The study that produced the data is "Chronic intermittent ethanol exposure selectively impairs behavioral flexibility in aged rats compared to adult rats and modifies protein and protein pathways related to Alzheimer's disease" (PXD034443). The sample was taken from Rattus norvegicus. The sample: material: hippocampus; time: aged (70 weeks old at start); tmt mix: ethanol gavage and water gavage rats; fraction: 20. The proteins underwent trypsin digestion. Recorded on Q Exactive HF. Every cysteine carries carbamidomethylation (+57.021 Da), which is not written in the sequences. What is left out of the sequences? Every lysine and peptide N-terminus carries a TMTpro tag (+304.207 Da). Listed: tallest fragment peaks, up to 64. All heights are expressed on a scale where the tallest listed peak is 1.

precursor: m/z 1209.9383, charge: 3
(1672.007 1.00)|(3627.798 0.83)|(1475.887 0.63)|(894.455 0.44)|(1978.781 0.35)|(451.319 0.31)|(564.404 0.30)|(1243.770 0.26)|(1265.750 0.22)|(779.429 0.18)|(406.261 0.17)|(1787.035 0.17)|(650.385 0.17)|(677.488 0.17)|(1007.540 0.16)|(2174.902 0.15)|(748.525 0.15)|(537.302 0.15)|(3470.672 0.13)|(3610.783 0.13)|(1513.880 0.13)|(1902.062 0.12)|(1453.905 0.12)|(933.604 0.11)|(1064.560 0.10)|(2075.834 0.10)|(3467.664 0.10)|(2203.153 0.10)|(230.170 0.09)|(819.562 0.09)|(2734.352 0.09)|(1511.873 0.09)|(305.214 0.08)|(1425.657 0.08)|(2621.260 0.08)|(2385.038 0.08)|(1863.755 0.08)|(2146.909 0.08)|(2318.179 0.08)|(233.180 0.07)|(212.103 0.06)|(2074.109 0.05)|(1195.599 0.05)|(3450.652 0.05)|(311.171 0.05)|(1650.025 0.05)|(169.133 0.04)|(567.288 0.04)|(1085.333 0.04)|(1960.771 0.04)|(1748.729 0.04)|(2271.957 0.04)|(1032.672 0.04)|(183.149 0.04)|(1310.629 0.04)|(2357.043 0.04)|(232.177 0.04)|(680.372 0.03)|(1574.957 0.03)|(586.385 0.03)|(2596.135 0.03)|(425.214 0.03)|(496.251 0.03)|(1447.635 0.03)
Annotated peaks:
m/z 451.319: y1 +K
m/z 564.404: y2 +L
m/z 677.488: y3 +I
m/z 748.525: y4 +A
m/z 819.562: y5 +A
m/z 933.604: y6 +N
m/z 1032.672: y7 +V
m/z 1243.770: y9 +PN
m/z 1453.905: y11 +PL
m/z 1650.025: y13 +PV
m/z 1787.035: y14 +D[Cation:Na]
m/z 1902.062: y15 +D
m/z 2074.109: y17 +GD
m/z 2203.153: y18 +E
m/z 2318.179: y19 +D
m/z 2621.260: y22 +GMD
m/z 2734.352: y23 +L
m/z 406.261: b1 +T
m/z 537.302: b2 +M
m/z 650.385: b3 +L
m/z 779.429: b4 +E
m/z 894.455: b5 +D
m/z 1007.540: b6 +L
m/z 1064.560: b7 +G
m/z 1195.599: b8 +M
m/z 1310.629: b9 +D
m/z 1425.657: b10 +D
m/z 1978.781: b15
m/z 2075.834: b16 +P
m/z 2174.902: b17 +V
m/z 2271.957: b18 +P
m/z 2385.038: b19 +L
m/z 2596.135: b21 +PN
m/z 1960.771: b15-H2O
m/z 2146.909: a17
m/z 2357.043: a19
m/z 3627.798: precursor
m/z 212.103: PN internal
m/z 311.171: PNV internal
m/z 425.214: PNVN internal
m/z 496.251: PNVNA internal
m/z 567.288: PNVNAA internal
m/z 305.214: whole tag
ID: TMLEDLGMDDEGDDDPVPLPNVNAAILK with a sodium ion in place of a proton (+21.982 Da) (unlocalised)
How sure: high
Measured neutral mass: 3626.793 Da